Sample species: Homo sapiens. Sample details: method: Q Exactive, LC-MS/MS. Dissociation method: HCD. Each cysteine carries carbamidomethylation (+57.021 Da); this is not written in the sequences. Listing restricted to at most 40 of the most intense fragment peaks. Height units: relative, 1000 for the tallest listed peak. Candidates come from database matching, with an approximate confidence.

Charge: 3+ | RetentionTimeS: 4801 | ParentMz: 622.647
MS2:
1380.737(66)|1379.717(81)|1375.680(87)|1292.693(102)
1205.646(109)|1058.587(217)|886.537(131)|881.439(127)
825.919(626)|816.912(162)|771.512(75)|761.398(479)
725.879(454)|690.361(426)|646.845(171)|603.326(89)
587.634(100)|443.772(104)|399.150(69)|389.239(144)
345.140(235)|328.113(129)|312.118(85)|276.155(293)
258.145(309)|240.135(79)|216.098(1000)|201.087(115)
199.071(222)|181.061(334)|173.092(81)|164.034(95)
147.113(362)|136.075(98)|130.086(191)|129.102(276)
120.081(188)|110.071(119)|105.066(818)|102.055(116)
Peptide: SQEAASSFGDDRLLIEK
Assignment confidence: 0.99
Bond coverage: 12 of 16 | Source protein: Propionyl-CoA carboxylase alpha chain, mitochondrial (PCCA, P05165) | Location: 246-262 | Protein's organism: Homo sapiens | Neutral mass: 1864.919 Da
Peak identities:
Imm-E: 102.055
Imm-F: 120.081
y1-18: 129.102
y1-17: 130.086
y1: 147.113
int(EA-28): 173.092
b2-17: 199.071
int(EA): 201.087
b2: 216.098
y2-18: 258.145
y2: 276.155
b3-17: 328.113
b3: 345.140
y3: 389.239
b4-17: 399.150
y7(2+): 443.772
y10(2+): 603.326
y11(2+): 646.845
y12(2+): 690.361
y13(2+): 725.879
y14(2+): 761.398
y6: 771.512
y15-18(2+): 816.912
y15(2+): 825.919
y16-17(2+): 881.439
y7: 886.537
y9: 1058.587
y10: 1205.646
y11: 1292.693
y12: 1379.717